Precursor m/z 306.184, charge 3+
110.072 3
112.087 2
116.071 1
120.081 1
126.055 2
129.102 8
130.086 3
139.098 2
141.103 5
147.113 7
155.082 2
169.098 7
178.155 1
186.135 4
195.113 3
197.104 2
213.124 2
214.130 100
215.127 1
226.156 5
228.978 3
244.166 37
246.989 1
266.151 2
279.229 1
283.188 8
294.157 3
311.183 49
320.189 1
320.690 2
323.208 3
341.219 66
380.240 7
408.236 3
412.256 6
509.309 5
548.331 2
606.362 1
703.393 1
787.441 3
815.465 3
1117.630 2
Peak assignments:
  112.087 imm. R-NH3
  129.102 y1-H2O
  130.086 y1-NH3
  141.103 int(PA-CO)
  147.113 y1
  155.082 int(GP)
  169.098 int(PA)
  186.135 a2
  195.113 int(PP)
  197.104 b2-NH3
  214.130 b2
  226.156 y2-H2O
  244.166 y2
  266.151 int(PPA)
  283.188 a3
  294.157 b3-NH3
  311.183 b3
  323.208 y3-H2O
  341.219 y3
  380.240 a4
  408.236 b4
  412.256 y4
  509.309 y5
  606.362 y6
Match: RGPPPAPPK (0.99)
PTMs: none
Residues the ladder does not order: R1-G2

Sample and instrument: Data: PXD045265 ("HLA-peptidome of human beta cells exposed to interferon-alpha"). The analysed material came from Homo sapiens. Sample conditions: strain: ECN90 beta-cell line; material: pancreatic beta cells; treatment: interferon-alpha; fraction: odd HPLC fractions pool. Which protease was used? None; the peptides were measured undigested. The instrument used was Q Exactive HF.